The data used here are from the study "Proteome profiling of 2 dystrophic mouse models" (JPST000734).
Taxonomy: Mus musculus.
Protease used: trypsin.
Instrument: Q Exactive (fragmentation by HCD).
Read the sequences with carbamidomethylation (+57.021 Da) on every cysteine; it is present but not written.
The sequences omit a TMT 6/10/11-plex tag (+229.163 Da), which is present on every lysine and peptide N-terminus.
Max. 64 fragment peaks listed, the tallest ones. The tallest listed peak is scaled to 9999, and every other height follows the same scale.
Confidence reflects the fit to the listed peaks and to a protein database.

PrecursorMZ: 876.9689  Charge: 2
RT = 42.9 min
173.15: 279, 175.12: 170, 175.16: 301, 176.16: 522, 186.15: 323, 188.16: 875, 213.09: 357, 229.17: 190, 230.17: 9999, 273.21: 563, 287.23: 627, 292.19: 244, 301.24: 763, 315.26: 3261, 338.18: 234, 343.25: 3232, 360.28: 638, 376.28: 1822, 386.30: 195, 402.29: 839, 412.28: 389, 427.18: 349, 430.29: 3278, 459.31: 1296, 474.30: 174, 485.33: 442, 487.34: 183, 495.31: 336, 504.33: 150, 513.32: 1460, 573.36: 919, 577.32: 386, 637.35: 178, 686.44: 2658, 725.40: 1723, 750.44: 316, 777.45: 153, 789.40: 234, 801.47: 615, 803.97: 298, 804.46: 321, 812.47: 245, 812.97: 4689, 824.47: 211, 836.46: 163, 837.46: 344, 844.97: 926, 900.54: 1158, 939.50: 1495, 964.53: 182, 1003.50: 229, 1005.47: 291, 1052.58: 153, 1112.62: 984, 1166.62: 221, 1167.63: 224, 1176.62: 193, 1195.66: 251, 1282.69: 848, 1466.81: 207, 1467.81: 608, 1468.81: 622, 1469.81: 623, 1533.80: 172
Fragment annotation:
| m/z | ion |
|---|---|
| 230.17 | tag ion |
| 315.26 | a1 |
| 343.25 | b1 |
| 376.28 | y1 |
| 402.29 | a2 |
| 412.28 | b2-18 |
| 427.18 | int(PDVD) |
| 430.29 | b2 |
| 459.31 | y2-64 |
| 513.32 | b3-64 |
| 573.36 | y3-64 |
| 577.32 | b3 |
| 637.35 | y3 |
| 686.44 | y4-64 |
| 725.40 | b5-64 |
| 750.44 | y4 |
| 789.40 | b5 |
| 801.47 | y5-64 |
| 824.47 | b6-64 |
| 844.97 | precursor-64^2 |
| 900.54 | y6-64 |
| 939.50 | b7-64 |
| 964.53 | y6 |
| 1003.50 | b7 |
| 1052.58 | b8-64 |
| 1112.62 | y8-64 |
| 1166.62 | b9-64 |
| 1167.63 | b9-64 isotope |
| 1176.62 | y8 |
Call: ISM(+15.99)PDVDLNM(+15.99)K, probability 99%
PTMs: oxidation on M3 and oxidation on M10; Calculated mass: 1751.9203 Da; Precursor mass error: +1.7 ppm; Intensity explained: 69%; Protein: AHNAK nucleoprotein (Ahnak, E9Q616); Taxon: Mus musculus; Order taken from the database: P4-D5, V6-D7, N9-M10